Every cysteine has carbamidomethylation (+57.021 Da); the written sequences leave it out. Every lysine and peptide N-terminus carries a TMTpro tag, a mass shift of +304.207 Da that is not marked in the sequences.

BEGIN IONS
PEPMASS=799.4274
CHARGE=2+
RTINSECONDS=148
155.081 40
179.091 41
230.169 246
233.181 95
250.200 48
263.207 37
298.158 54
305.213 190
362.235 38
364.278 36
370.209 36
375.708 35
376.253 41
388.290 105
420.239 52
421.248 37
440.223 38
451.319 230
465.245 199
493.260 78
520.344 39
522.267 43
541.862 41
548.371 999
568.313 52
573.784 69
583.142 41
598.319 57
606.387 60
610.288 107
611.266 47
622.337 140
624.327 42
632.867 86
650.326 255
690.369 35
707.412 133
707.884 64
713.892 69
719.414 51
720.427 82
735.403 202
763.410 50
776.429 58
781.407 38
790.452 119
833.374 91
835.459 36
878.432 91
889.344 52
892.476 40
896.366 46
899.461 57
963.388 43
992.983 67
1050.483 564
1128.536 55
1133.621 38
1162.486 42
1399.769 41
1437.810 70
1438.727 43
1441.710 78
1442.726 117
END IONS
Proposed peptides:
- CGQLDGDPK	secure
PTMs: only the fixed ones; Elemental formula: C55[13C]14H114N14[15N]4O22S; Share of listed intensity explained: 47%; Bonds covered: 7 of 8; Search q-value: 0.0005; Protein: Phosphatidylinositol-3,5-bisphosphate 3-phosphatase MTMR6 (MTMR6, Q9Y217); Protein positions: 383-391; Species: Homo sapiens; Precursor neutral mass: 1596.840 Da
Annotation: 305.213 -> whole tag, 451.319 -> y1, 465.245 -> b1, 522.267 -> b2, 548.371 -> y2, 622.337 -> a3, 650.326 -> b3, 720.427 -> y4, 763.410 -> b4, 835.459 -> y5, 878.432 -> b5, 1050.483 -> b7, 1133.621 -> y8

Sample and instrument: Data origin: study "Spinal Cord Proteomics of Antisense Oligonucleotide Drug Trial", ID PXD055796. The sample is from Homo sapiens. The sample: run type: fraction series; material: spinal cord tissue; extract: high-pH reversed-phase peptide fraction; fraction: 60. The proteins had been digested by trypsin. The measurements used Orbitrap Astral as the mass spectrometer and HCD for fragmentation.